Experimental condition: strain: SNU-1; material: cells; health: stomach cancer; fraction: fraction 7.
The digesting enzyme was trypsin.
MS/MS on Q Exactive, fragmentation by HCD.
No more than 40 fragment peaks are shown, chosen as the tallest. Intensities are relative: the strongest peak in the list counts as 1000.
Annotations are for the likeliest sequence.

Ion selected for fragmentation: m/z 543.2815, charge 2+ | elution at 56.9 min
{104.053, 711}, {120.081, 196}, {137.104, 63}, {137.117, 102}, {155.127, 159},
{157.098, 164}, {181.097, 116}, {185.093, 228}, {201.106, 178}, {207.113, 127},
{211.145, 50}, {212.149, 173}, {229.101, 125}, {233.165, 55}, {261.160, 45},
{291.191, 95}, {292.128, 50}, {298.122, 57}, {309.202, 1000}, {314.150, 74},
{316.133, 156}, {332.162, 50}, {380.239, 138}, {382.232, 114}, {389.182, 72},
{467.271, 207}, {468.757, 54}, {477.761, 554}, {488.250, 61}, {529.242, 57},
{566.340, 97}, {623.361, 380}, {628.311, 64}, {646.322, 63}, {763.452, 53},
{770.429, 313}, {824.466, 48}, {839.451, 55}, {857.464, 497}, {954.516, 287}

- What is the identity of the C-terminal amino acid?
  Lysine, i.e. K.

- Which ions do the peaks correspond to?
  155.13 y(1) +K[Label:13C(6)15N(2)]; 212.15 y(2) +G; 309.20 y(3) +P; 380.24 y(4) +A; 467.27 y(5) +S; 566.34 y(6) +V; 623.36 y(7) +G; 770.43 y(8) +F; 857.46 y(9) +S; 954.52 y(10) +P; 477.76 y(10)²⁺; 229.10 b(2) +MP; 316.13 b(3) +S; 137.12 y(1)-H2O; 291.19 y(3)-H2O; 839.45 y(9)-H2O; 468.76 y(10)-H2O²⁺; 298.12 b(3)-H2O; 201.11 a(2); 157.10 internal GV; 185.09 internal PS; 292.13 internal SFG; 314.15 internal PSF-H2O; 332.16 internal PSF; 389.18 internal PSFG; 488.25 internal PSFGV; 104.05 M immonium; 120.08 F immonium

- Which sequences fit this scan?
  {"MPSFGVSAPGK[Label:13C(6)15N(2)]": "99%"}

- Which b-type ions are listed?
  b2 and b3.

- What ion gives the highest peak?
  The ion y(3) accounts for m/z 309.202: the last 3 residues (PGK), charge 1+.